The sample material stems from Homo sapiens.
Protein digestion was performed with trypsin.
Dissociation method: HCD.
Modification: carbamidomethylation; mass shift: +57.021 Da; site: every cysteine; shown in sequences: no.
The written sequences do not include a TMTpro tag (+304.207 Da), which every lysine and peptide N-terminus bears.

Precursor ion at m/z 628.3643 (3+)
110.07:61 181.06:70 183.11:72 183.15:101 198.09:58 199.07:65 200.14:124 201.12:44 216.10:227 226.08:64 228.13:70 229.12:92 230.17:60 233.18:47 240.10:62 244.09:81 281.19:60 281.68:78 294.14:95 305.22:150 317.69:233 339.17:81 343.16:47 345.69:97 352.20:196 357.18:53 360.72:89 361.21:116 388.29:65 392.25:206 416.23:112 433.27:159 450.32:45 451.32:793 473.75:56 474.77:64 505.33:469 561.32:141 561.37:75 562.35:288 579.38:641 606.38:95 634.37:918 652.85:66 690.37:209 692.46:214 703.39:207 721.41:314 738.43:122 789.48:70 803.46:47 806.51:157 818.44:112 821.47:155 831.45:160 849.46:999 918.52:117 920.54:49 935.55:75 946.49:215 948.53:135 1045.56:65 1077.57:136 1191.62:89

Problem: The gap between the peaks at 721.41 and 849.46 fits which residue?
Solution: Between the peaks lies a gap of 128.05, matching glutamine (Q), for which the residue mass is 128.06.

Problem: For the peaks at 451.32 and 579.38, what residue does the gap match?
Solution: Gap 128.06: glutamine (Q), residue mass 128.06.

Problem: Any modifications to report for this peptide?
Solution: No, there is none to report.

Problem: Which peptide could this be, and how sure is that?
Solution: SLESQVENLQK
Est. probability: 99%

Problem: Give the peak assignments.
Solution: [(198.09, "SQ-H2O internal"), (200.14, "QV-CO internal"), (201.12, "VE-CO internal"), (216.10, "SQ internal"), (226.08, "EN-H2O internal"), (228.13, "QV internal"), (229.12, "VE internal"), (244.09, "EN internal"), (281.68, "y2-NH3^2"), (305.22, "tag ion"), (339.17, "QVE-H2O internal"), (343.16, "VEN internal"), (357.18, "QVE internal"), (392.25, "b1"), (451.32, "y1"), (505.33, "b2"), (562.35, "y2-NH3"), (579.38, "y2"), (606.38, "a3"), (634.37, "b3"), (692.46, "y3"), (703.39, "b4-H2O"), (721.41, "b4"), (789.48, "y4-NH3"), (806.51, "y4"), (821.47, "a5"), (831.45, "b5-H2O"), (849.46, "b5"), (918.52, "y5-NH3"), (920.54, "a6"), (935.55, "y5"), (948.53, "b6"), (1077.57, "b7"), (1191.62, "b8")]

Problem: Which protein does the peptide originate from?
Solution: Nucleoprotein TPR (TPR, P12270), residues 1492 to 1502.